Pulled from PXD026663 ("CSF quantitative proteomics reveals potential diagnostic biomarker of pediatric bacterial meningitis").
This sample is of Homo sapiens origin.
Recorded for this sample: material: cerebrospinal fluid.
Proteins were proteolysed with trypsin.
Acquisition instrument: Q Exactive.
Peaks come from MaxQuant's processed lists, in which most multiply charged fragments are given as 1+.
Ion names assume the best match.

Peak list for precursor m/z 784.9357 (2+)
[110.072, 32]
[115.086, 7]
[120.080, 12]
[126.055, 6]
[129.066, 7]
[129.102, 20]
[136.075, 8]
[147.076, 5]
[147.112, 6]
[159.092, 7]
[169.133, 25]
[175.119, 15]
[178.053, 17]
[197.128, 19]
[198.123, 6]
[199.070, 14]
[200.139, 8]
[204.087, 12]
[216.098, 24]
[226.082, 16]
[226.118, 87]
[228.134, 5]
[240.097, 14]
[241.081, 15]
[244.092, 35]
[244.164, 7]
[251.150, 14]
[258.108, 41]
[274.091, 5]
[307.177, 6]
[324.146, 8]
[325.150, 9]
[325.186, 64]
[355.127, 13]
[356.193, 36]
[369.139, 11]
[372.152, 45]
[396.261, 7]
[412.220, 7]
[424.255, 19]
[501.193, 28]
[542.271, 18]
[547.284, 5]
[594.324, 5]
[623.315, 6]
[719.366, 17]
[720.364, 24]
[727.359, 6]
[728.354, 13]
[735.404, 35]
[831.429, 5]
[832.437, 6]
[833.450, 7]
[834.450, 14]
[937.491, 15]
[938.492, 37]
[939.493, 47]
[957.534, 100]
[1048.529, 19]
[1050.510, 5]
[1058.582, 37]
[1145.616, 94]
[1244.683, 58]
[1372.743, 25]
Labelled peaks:
175.119  y1
547.284  y4
957.534  y8
1058.582  y9
1145.616  y10
1244.683  y11
1372.743  y12
735.404  y13++
197.128  b2
325.186  b3
424.255  b4
307.177  b3-H2O
594.324  b6-H2O
169.133  a2
396.261  a4
412.220  internal-PQVS
Peptide matches:
1) VPQVSTPTLVE(+57.02)VSR (confidence 70%)
2) another sequence or form (confidence 30%)